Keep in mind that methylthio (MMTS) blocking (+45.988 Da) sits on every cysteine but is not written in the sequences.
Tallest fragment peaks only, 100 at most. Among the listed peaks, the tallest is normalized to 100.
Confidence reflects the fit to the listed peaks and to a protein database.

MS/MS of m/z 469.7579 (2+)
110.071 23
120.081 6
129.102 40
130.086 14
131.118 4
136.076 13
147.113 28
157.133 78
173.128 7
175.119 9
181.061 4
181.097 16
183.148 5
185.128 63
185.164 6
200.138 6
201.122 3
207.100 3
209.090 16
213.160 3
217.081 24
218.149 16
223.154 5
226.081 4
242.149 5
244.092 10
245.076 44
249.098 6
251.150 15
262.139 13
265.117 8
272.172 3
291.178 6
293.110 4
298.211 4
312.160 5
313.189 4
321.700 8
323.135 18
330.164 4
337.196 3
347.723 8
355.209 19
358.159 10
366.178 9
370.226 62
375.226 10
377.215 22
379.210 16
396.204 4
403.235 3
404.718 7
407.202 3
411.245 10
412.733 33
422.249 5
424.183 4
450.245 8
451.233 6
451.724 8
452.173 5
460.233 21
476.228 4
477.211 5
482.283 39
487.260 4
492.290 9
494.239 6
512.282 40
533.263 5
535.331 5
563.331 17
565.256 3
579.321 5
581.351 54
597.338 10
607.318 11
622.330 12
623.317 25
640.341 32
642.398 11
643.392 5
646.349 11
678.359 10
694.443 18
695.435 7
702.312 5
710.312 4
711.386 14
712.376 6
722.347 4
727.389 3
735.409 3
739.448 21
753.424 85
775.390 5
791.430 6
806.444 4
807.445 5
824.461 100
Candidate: DEIVAHVR
P(correct): 95%
Competing matches: none in contention
Mods: none
Formula: C40H67N13O13
Calculated mass: 937.4981 Da
Precursor error: +3.3 ppm
Bond coverage: 5 of 7
Protein: Complex I intermediate-associated protein 30, mitochondrial (Ndufaf1, A6HPG9)
Residues: 100-107
Neutral mass: 937.501 Da
Order not fixed by the main ion series: D1-E2, H6-V7
Peak annotations:
110.071: imm H
175.119: y1+
217.081: a2+
245.076: b2+
291.178: y5++
330.164: a3+
347.723: y6++
358.159: b3+
403.235: y7-H2O++
411.245: y3+
482.283: y4+
581.351: y5+
694.443: y6+
806.444: y7-NH3+

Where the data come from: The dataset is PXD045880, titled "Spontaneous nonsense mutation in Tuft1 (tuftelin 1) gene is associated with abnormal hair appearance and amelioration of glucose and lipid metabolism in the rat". The sample under study is from Rattus norvegicus. Experimental condition: strain: BXH6 recombinant inbred; material: liver; genotype: wild type. Proteins were subjected to digestion with trypsin. The mass spectrometer used was Orbitrap Exploris 480, with HCD as the fragmentation method.